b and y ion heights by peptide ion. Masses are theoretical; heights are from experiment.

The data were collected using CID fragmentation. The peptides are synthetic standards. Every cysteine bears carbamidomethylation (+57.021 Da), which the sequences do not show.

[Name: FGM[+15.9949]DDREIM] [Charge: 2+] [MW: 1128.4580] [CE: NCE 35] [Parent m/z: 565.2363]
#Peak m/z;Int.;label
205.097;35;b2
263.142;70;y2
352.133;53;b3
369.647;18;b6²⁺
434.169;193;b7²⁺
463.191;105;y7²⁺
467.159;105;b4
490.711;1000;b8²⁺
548.286;105;y4
582.186;35;b5
663.313;105;y5
738.288;35;b6
778.340;175;y6
867.330;263;b7
925.375;53;y7
980.414;404;b8
982.397;70;y8

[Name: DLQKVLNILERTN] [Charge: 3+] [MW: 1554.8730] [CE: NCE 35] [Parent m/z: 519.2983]
#Peak m/z;Int.;label
229.118;100;b2
234.108;30;y2
243.140;30;b4²⁺
349.216;20;b6²⁺
357.177;50;b3
390.210;210;y3
462.779;670;b8²⁺
485.272;60;b4
486.777;40;y8²⁺
519.252;20;y4
536.311;10;y9²⁺
584.340;160;b5
600.359;280;y10²⁺
632.336;1000;y5
661.893;90;b11²⁺
664.388;540;y11²⁺
697.424;140;b6
712.417;130;b12²⁺
745.420;80;y6
811.467;430;b7
859.463;30;y7
924.551;390;b8

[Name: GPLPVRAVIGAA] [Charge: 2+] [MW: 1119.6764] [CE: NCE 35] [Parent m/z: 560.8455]
#Peak m/z;Int.;label
218.114;80;y3
268.166;60;b3
310.698;10;b6²⁺
331.198;110;y4
395.750;30;b8²⁺
427.266;110;y9²⁺
430.266;20;y5
452.292;120;b9²⁺
464.287;20;b5
480.803;100;b10²⁺
483.808;60;y10²⁺
501.303;20;y6
516.322;1000;b11²⁺
532.335;40;y11²⁺
620.388;30;b6
657.404;20;y7
691.425;30;b7
756.473;20;y8
790.493;200;b8
853.525;360;y9
903.577;410;b9
960.599;50;b10
966.609;20;y10

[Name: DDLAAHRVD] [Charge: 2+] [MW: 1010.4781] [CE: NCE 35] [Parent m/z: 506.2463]
#Peak m/z;Int.;label
231.061;60;b2
233.113;30;y2
263.640;60;y4²⁺
299.159;90;y5²⁺
334.677;160;y6²⁺
344.145;320;b3
389.214;270;y3
390.193;370;b7²⁺
391.219;1000;y7²⁺
415.182;210;b4
439.728;550;b8²⁺
448.733;340;y8²⁺
486.219;140;b5
526.273;550;y4
597.310;720;y5
623.278;130;b6
668.347;600;y6
779.379;90;b7
781.432;50;y7

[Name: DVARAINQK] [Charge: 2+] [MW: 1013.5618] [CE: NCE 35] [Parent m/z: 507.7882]
#Peak m/z;Int.;label
147.113;20;y1
215.103;30;b2
257.143;40;b5²⁺
275.171;30;y2
370.706;20;b7²⁺
389.214;80;y3
400.741;50;y7²⁺
434.735;30;b8²⁺
442.241;80;b4
450.275;1000;y8²⁺
513.278;30;b5
573.336;40;y5
626.362;220;b6
729.437;30;y6
740.405;150;b7
800.474;30;y7
868.464;170;b8

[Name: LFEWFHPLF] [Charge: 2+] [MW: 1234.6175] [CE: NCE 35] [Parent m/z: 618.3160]
#Peak m/z;Int.;label
261.160;260;b2
376.223;70;y3
390.202;110;b3
423.719;20;y6²⁺
479.235;40;b7²⁺
513.282;200;y4
535.777;1000;b8²⁺
561.774;30;y8²⁺
576.282;170;b4
660.350;260;y5
723.350;150;b5
846.430;300;y6
860.409;120;b6
957.462;60;b7
975.472;650;y7
1070.546;140;b8
1122.541;60;y8

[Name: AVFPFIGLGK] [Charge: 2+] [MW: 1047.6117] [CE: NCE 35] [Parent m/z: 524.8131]
#Peak m/z;Int.;label
171.113;60;b2
244.166;10;y5²⁺
318.181;170;b3
366.226;20;y7²⁺
374.240;20;y4
439.760;1000;y8²⁺
487.324;20;y5
489.295;20;y9²⁺
675.386;10;b6
731.445;450;y7
732.408;160;b7
845.492;30;b8
878.513;340;y8
902.513;20;b9

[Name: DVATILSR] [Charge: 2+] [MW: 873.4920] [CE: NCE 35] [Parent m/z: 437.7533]
#Peak m/z;Int.;label
175.119;119;y1
215.103;424;b2
262.151;186;y2
286.140;153;b3
330.706;34;y6²⁺
375.235;339;y3
380.240;34;y7²⁺
387.187;186;b4
488.319;237;y4
500.271;186;b5
589.367;288;y5
613.356;305;b6
660.404;1000;y6
700.388;68;b7